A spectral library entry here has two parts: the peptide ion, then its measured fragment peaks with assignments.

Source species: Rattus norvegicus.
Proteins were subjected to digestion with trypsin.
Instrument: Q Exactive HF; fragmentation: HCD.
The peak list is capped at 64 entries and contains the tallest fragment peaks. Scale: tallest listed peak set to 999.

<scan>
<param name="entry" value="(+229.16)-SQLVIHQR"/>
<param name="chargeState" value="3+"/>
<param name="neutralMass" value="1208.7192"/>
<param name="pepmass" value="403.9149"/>
<masses>101.07 102.06 110.07 112.09 115.09 116.07 120.08 136.08 157.08 158.09 165.10 175.12 185.17 209.14 214.10 217.70 217.72 217.74 218.05 218.08 220.62 223.13 230.17 248.18 251.15 266.12 277.16 286.15 303.18 304.31 317.20 334.23 367.23 376.28 382.24 382.57 394.23 394.74 417.27 423.21 427.21 428.31 430.25 433.30 440.24 445.19 445.26 447.27 519.27 530.35 536.30 540.30 546.38 553.32 558.35 646.31 648.33 649.34 651.34 652.39 653.38 657.41 671.39 770.50</masses>
<heights>56 51 630 134 50 61 38 79 40 100 41 663 37 77 45 62 75 75 51 142 195 54 221 160 94 51 75 110 185 42 104 101 40 130 77 77 70 51 84 93 106 55 86 87 726 38 999 60 54 167 76 82 65 776 840 45 55 56 54 258 77 373 43 58</heights>
<annotation>"imm(Q)" "" "imm(H)" "imm(R-NH3)" "" "" "" "" "" "y1-NH3" "" "y1" "" "" "" "" "" "" "" "" "y3^2+" "" "intact tag" "" "internal IH" "internal HQ" "y4^2+" "y2-NH3" "y2" "" "b1" "" "" "" "" "" "" "" "a2" "y3-NH3" "" "" "" "" "y3" "" "b2" "y7^2+" "" "a3" "y4-NH3" "" "" "y4" "b3" "" "" "" "" "y5" "" "b4" "" "b5"</annotation>
</scan>
Match probability: 0.99

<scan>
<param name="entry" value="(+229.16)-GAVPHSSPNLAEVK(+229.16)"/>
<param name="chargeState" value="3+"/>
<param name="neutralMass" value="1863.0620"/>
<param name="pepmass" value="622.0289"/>
<masses>101.07 110.07 133.04 141.10 169.10 175.12 212.10 218.06 230.17 235.09 245.10 248.18 279.13 316.17 325.19 330.20 332.21 344.16 346.12 346.21 358.23 376.28 380.72 389.72 424.24 430.29 433.24 457.30 475.35 491.30 492.24 538.79 539.28 543.37 554.35 562.34 581.33 595.34 600.32 601.36 604.39 610.36 659.39 663.41 675.42 691.41 703.40 704.39 732.38 760.43 778.44 788.51 843.46 861.47 865.48 867.47 902.54 999.60 1078.51 1085.59 1086.60 1088.59 1089.58 1206.57</masses>
<heights>86 205 262 94 68 63 163 75 481 74 85 68 98 518 92 267 135 380 98 221 87 706 178 161 223 199 92 675 249 235 70 161 111 289 79 235 69 85 62 73 267 90 999 60 493 115 204 68 93 145 67 138 94 176 89 63 80 238 62 76 170 88 59 63</heights>
<annotation>"" "imm(H)" "" "" "" "" "internal PN" "" "intact tag" "" "" "" "" "" "internal PNL" "" "" "" "" "b5^2+" "b2" "y1" "b6-H2O^2+" "b6^2+" "b7-H2O^2+" "" "b7^2+" "b3" "y2" "y7-H2O^2+" "" "b9^2+" "" "" "b4" "" "" "b10^2+" "" "" "y3" "" "" "" "y4" "b5" "" "y11^2+" "" "b6-H2O" "b6" "y5" "" "" "b7" "" "y6" "y7" "" "" "" "" "" ""</annotation>
</scan>
Match probability: 0.99

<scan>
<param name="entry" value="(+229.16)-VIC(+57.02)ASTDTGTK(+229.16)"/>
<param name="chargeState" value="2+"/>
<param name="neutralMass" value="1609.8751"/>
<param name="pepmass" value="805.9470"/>
<masses>120.08 138.05 153.13 175.12 175.16 213.09 230.17 246.11 248.18 301.24 304.30 319.17 329.24 376.28 411.25 414.33 442.32 477.33 507.50 534.35 587.29 602.35 635.39 641.94 673.39 693.96 710.32 727.38 735.39 760.42 765.41 767.35 774.40 774.92 783.93 789.39 796.93 797.44 797.94 851.48 862.39 863.41 938.50 939.52 961.47 976.51 1009.54 1018.49 1065.47 1123.50 1169.57 1265.57 1282.67 1367.64 1381.72 1436.75 1452.76 1453.77</masses>
<heights>105 82 58 163 114 165 999 270 139 344 184 67 830 430 78 81 531 108 78 144 184 247 637 82 113 101 99 95 92 179 106 103 72 87 153 80 104 279 431 116 166 80 196 98 125 397 178 137 125 109 254 74 326 91 98 89 178 411</heights>
<annotation>"" "" "" "" "" "" "intact tag" "" "" "a1" "" "" "b1" "y1" "" "a2" "b2" "y2" "" "y3" "" "b3" "y4" "" "b4" "" "" "" "" "b5" "" "" "" "" "" "" "precursor-H2O^2+" "precursor-NH3^2+" "precursor-NH3^2+ isotope" "y6" "" "" "y7" "" "" "b7" "y8" "" "" "" "y9" "" "y10" "" "" "" "" ""</annotation>
</scan>
Match probability: 0.99

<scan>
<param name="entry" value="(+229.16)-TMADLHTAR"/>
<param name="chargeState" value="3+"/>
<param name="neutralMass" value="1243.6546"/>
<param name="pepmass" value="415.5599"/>
<masses>104.05 110.07 112.09 115.09 116.07 120.08 156.08 158.09 175.12 209.10 216.87 216.89 230.17 233.63 234.13 242.64 246.16 248.18 251.15 257.13 271.18 290.17 299.18 301.21 312.18 317.20 331.22 341.19 343.25 344.21 347.20 351.69 376.28 390.26 400.24 417.25 457.30 462.26 466.26 473.28 484.26 489.36 500.34 521.30 527.32 528.34 533.29 537.33 544.32 547.31 556.37 558.34 565.32 609.31 648.32 654.37 659.37 671.42 672.42 674.42 675.35 676.36 681.38 761.41</masses>
<heights>49 999 47 25 37 113 25 89 420 25 69 59 124 54 22 97 27 32 28 25 23 29 60 24 30 37 33 57 81 22 188 50 72 26 24 482 54 35 24 191 95 22 29 41 37 52 37 116 370 33 77 29 323 49 307 26 32 22 52 33 45 76 53 45</heights>
<annotation>"imm(M)" "imm(H)" "imm(R-NH3)" "" "" "" "" "y1-NH3" "y1" "" "" "" "intact tag" "y4-H2O^2+" "y4-H2O^2+ isotope" "y4^2+" "y2" "" "internal LH" "" "" "y5-H2O^2+" "y5^2+" "" "" "" "b1" "" "" "" "y3" "" "" "" "" "" "" "b2" "y4-H2O" "" "y4" "" "" "" "" "" "b3" "" "" "" "" "" "" "" "b4" "" "" "" "" "" "" "" "" "b5"</annotation>
</scan>
Match probability: 0.99